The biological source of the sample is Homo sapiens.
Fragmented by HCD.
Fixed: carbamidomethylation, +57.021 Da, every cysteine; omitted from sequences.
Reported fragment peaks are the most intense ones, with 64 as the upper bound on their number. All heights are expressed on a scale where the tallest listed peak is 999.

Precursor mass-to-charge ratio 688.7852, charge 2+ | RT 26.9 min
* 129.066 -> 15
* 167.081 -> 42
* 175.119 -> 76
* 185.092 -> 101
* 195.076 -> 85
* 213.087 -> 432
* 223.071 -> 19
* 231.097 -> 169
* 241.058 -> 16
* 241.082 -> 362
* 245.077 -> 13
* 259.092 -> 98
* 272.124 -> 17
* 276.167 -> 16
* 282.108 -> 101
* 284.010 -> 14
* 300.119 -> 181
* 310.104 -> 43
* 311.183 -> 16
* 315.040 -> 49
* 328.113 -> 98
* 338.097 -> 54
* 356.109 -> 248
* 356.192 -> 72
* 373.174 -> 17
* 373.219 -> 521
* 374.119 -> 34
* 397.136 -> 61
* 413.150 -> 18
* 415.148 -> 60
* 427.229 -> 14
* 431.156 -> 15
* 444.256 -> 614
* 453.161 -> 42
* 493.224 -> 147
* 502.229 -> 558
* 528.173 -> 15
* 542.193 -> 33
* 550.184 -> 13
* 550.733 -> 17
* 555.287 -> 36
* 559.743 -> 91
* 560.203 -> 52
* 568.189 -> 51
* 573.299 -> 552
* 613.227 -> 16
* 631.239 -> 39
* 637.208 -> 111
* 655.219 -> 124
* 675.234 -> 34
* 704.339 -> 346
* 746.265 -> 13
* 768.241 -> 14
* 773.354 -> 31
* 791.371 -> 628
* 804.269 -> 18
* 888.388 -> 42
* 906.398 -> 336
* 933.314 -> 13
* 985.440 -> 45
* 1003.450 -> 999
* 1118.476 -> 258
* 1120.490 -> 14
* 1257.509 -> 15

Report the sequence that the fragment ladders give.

The neutral mass calculated from the precursor m/z 688.7852 and charge 2+ is 1375.556 Da.

The y ions, taken from the C-terminus, build up from water plus a proton (19.018):
y1 175.119: +156.101 = R
y2 276.167: +101.048 = T
y3 373.219: +97.052 = P
y4 444.256: +71.037 = A
y5 573.299: +129.043 = E
y6 704.339: +131.040 = M
y7 791.371: +87.032 = S
y8 906.398: +115.027 = D
y9 1003.450: +97.052 = P
y10 1118.476: +115.026 = D
MH+ minus the last y ion: 258.09 = a mass that would fit E + E

b ladder as read from the N-terminus, with a proton (1.007) as the base:
b2 259.092: +258.085 = a mass that would fit E + E
b3 374.119: +115.027 = D
b ion 804.269: +430.150 = a gap of unknown composition
b ion 933.314: +129.045 = E

Reading, N- to C-terminus: <gap 258.085>DPDSMEAPTR (unresolved stretches are given as masses).

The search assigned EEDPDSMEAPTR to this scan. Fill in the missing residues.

258.085 Da is EE, whose residues add up to 258.085.
Whole peptide: calculated 1375.556 Da, measured 1375.556.

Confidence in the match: very high
Labelled peaks: {"y1+": 175.119, "DP-CO internal": 185.092, "DP internal": 213.087, "a2+": 231.097, "b2-H2O+": 241.082, "ED internal": 245.077, "b2+": 259.092, "y2+": 276.167, "PDS-H2O internal": 282.108, "PDS internal": 300.119, "DPD internal": 328.113, "b3-H2O+": 356.109, "y3-NH3+": 356.192, "y3+": 373.219, "b3+": 374.119, "DPDS internal": 415.148, "y4-NH3+": 427.229, "y4+": 444.256, "b4-H2O+": 453.161, "y9-H2O++": 493.224, "y9++": 502.229, "y10-H2O++": 550.733, "y5-H2O+": 555.287, "y10++": 559.743, "PDSME internal": 560.203, "b5-H2O+": 568.189, "y5+": 573.299, "PDSMEA internal": 631.239, "b6-H2O+": 655.219, "y6+": 704.339, "y7-H2O+": 773.354, "y7+": 791.371, "b7+": 804.269, "y8-H2O+": 888.388, "y8+": 906.398, "b8+": 933.314, "y9-H2O+": 985.440, "y9+": 1003.450, "y10+": 1118.476}